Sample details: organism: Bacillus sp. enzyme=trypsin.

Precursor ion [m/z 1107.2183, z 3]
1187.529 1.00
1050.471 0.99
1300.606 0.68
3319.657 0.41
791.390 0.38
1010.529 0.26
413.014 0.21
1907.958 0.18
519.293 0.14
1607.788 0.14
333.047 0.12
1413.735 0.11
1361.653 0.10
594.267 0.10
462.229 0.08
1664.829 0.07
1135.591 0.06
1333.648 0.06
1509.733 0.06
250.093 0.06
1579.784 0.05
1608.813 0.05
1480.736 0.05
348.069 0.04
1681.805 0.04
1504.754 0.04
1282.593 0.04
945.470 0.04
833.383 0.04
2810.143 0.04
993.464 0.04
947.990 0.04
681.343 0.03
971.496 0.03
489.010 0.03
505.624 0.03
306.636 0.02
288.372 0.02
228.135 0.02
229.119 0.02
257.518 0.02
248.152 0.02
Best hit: EALPGTIRGDYGMFVGKNIIHGSDSLESAER, fairly confident, 90%
Precursor error: +0.8 ppm
Matched intensity: 74%
Backbone bonds with an ion: 8 of 30
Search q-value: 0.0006
Neutral mass: 3318.633 Da
Order taken from the database: E1-D10, Y11-M13, F14-V15, G16-I19, G22-D24, S25-E27, S28-R31
Interpreted peaks: y11+ 1187.529, y10+ 1050.471, y12+ 1300.606, precursor+ 3319.657, y7+ 791.390, b10+ 1010.529, b15+ 1607.788, b13+ 1361.653, y11++ 594.267, y4+ 462.229, b21++ 1135.591, y14-H2O+ 1509.733, y12-H2O+ 1282.593, b18-NH3++ 945.470, y18-NH3++ 971.496, internal NI 228.135